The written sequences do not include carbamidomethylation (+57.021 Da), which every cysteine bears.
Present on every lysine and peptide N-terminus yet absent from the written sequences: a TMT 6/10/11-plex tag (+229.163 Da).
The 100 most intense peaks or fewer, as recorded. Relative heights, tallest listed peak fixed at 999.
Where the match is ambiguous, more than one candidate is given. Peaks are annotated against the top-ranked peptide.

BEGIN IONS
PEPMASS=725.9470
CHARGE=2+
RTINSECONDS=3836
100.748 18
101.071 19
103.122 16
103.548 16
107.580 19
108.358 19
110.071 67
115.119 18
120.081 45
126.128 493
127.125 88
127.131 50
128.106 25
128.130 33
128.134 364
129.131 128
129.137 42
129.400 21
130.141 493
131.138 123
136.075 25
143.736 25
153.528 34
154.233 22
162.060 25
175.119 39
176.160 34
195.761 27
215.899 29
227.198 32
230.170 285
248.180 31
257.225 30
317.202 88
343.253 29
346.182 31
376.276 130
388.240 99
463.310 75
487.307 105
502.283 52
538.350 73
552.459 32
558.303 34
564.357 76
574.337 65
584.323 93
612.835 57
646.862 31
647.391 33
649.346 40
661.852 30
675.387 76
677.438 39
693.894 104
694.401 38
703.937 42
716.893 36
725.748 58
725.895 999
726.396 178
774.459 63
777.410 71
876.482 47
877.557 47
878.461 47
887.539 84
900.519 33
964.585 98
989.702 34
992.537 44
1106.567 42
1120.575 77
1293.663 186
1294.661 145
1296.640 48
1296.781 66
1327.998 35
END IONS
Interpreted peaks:
376.276 y1
463.310 y2
564.357 y3
677.438 y4
877.557 y6
964.585 y7
317.202 b1
388.240 b2
487.307 b3
574.337 b4
675.387 b5
774.459 b6
887.539 b7
647.391 a5
230.170 intact tag
126.128 reporter
127.125 reporter
127.131 reporter
128.130 reporter
128.134 reporter
129.131 reporter
129.137 reporter
130.141 reporter
131.138 reporter
Candidates, best first:
  SAVSTVLTSK: very high
Modified residues: only the fixed ones
Molecular formula: C58[13C]8H117N13[15N]2O20
Calculated monoisotopic mass: 1449.8808 Da
Mass error: -1.0 ppm
Bonds covered: 9 of 9
Precursor neutral mass: 1449.879 Da
Specificity: one end was not made by the enzyme
Order taken from the database: none

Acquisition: The biological material was derived from Felis catus. Conditions of this sample: material: kidney medulla. Digestion of the proteins employed trypsin. Acquisition was done on Orbitrap Fusion Lumos.